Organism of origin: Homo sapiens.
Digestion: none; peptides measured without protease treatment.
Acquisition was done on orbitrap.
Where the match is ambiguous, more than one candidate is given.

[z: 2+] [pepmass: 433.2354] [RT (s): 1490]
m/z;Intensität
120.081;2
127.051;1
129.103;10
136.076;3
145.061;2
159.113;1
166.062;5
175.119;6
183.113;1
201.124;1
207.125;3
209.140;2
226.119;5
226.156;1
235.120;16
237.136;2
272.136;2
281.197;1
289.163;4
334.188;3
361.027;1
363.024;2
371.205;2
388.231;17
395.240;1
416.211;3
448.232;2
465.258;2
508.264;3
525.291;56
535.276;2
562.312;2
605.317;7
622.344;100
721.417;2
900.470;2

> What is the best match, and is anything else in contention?
GSVPHVNR
Match confidence: 0.99

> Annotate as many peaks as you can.
b2-H2O (127.051), b2 (145.061), y1 (175.119), internal-PH-CO (207.125), internal-HV-CO (209.140), b3-H2O (226.119), internal-PH (235.120), internal-HV (237.136), y2-NH3 (272.136), y2 (289.163), internal-VPH (334.188), y3-NH3 (371.205), y3 (388.231), internal-PHVN (448.232), y4-NH3 (508.264), y4 (525.291), y5-NH3 (605.317), y5 (622.344), y6 (721.417)

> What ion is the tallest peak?
That peak, m/z 622.344, is y5: the last 5 residues (PHVNR), charge 1+.

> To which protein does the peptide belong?
Protein mono-ADP-ribosyltransferase PARP14 (PARP14, Q460N5), residues 1687 to 1694.

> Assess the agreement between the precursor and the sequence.
The expected m/z is 433.2356, making the error -0.4 ppm.

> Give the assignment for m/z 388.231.
m/z 388.231 is assigned as y3, that is, the last 3 residues (VNR), charge 1+.